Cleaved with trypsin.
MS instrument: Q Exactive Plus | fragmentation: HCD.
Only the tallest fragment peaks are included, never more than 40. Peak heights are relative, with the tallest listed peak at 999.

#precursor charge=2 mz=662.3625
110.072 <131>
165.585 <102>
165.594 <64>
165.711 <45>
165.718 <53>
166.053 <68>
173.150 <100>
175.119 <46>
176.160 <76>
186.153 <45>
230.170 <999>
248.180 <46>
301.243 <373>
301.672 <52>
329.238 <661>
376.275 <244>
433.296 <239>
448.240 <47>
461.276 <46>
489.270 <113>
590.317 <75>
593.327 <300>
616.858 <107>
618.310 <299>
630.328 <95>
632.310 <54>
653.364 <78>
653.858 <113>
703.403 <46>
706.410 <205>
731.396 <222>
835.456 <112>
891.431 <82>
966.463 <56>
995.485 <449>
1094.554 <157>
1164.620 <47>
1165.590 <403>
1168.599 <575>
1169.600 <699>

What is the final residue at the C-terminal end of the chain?
Lysine, symbol K.

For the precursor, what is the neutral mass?
Neutral mass: 1322.710 Da; formula: (m/z − 1.00728) × 2.

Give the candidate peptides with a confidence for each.
(tmt)-VC(cam)EIC(cam)GK(tmt) 0.99

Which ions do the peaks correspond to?
230.170 = cleaved tag, 329.238 = b1, 995.485 = y6, 301.243 = a1, 593.327 = y3, 618.310 = b3, 376.275 = y1, 433.296 = y2, 731.396 = b4, 706.410 = y4, 489.270 = b2, 835.456 = y5, 891.431 = b5, 590.317 = a3, 703.403 = a4, 461.276 = a2

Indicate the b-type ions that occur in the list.
b1, b2, b3, b4 and b5.

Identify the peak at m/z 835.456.
The peak at m/z 835.456 belongs to y5, i.e. the last 5 residues (EICGK), charge 1+.